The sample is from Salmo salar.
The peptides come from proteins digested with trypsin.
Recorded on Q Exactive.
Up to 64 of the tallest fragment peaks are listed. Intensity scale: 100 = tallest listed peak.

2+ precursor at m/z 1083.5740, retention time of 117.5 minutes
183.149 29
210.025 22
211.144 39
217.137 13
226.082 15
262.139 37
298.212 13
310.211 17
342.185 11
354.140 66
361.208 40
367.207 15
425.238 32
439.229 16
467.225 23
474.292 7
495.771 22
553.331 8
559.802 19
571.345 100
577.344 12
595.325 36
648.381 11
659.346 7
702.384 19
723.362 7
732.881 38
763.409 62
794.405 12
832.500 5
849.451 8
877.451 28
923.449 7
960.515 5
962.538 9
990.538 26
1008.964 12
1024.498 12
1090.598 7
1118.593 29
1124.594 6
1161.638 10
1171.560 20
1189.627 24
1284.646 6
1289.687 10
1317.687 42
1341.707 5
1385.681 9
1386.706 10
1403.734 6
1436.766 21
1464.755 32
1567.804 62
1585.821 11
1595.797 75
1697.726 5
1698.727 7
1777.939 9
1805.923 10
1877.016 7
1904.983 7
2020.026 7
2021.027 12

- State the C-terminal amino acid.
  K (lysine).

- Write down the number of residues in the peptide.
  The peptide has 19 residues.

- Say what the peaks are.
  183.149: internal PI-CO | 211.144: internal PI | 262.139: y2 | 310.211: internal PLV | 342.185: internal MPL | 361.208: y3 | 367.207: b3 | 425.238: internal PLVD | 474.292: y4 | 495.771: b9++ | 553.331: y5-H2O | 559.802: b10++ | 571.345: y5 | 577.344: b5 | 648.381: b6 | 659.346: b12++ | 702.384: y6 | 732.881: b13++ | 763.409: b7 | 849.451: y7 | 877.451: b8 | 962.538: a9 | 990.538: b9 | 1090.598: a10 | 1118.593: b10 | 1161.638: a11 | 1189.627: b11 | 1289.687: y11 | 1317.687: b12 | 1386.706: y12-NH3 | 1403.734: y12 | 1436.766: a13 | 1464.755: b13 | 1567.804: a14 | 1595.797: b14 | 1777.939: a16 | 1805.923: b16 | 2020.026: b18 | 2021.027: b18 iso1

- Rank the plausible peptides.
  {"[Gln->pyro-Glu]-QVRPIADNLQAQFMPLVDK": 0.99}

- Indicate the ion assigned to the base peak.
  m/z 571.345 is labelled y5, which refers to the last 5 residues (PLVDK), charge 1+.

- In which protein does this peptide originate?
  Type-4 ice-structuring protein LS-12 (AFP4, B5XDA4), residues 93 to 111.

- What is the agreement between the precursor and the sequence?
  The theoretical m/z is 1083.5724, which gives an error of +1.4 ppm.